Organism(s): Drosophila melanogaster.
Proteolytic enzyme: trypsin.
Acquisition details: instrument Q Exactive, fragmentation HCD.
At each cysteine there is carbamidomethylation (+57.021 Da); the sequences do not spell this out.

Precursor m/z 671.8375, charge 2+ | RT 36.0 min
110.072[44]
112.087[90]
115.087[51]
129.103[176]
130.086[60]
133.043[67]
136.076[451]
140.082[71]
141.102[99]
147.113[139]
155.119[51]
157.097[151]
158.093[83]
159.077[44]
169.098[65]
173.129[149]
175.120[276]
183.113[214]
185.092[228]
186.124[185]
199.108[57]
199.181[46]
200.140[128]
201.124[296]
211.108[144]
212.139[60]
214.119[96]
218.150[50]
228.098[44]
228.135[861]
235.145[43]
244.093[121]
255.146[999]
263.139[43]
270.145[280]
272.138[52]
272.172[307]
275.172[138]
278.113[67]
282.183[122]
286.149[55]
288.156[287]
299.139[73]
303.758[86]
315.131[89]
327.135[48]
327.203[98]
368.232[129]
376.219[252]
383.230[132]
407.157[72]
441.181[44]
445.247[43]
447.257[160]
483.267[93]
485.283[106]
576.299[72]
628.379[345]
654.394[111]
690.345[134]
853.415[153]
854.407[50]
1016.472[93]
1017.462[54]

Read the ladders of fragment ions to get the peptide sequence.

Precursor: m/z 671.8375; charge: 2+; neutral mass: 1341.660 Da.

y ladder as read from the C-terminus, with water plus a proton (19.018) as the base:
y1 147.113: +128.095 = K
y2 218.150: +71.037 = A
y3 275.172: +57.022 = G
y4 376.219: +101.047 = T
y5 447.257: +71.038 = A
y6 576.299: +129.042 = E
y7 690.345: +114.046 = N
y8 853.415: +163.070 = Y
y9 1016.472: +163.057 = Y
Gap from the last y ion to MH+: 326.20 = unidentified residues

In the b series, reading runs from the N-terminus and begins at a proton (1.007):
b2 228.135: +227.128 = a gap that could be A + R, or L/I + N, or Q + V
b3 327.203: +99.068 = V

Result: [227.128 Da]VYYNEATGAK, incomplete where a mass is shown.

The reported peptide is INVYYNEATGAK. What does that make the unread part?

- IN: calculated 227.127, observed 227.128
Its calculated mass is 1341.656 Da, and the precursor gives 1341.660.

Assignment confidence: 0.99
Fragment annotation: b2 at 228.135; imm(Y) at 136.076; y2-NH3 at 201.124; y4 at 376.219; y1-H2O at 129.103; y5 at 447.257; y8 at 853.415; b2-NH3 at 211.108; y1 at 147.113; y3 at 275.172; y7 at 690.345; a2 at 200.140; b3 at 327.203; y9 at 1016.472; NEA internal at 315.131; YNE internal at 407.157; y6 at 576.299; y1-NH3 at 130.086; y2 at 218.150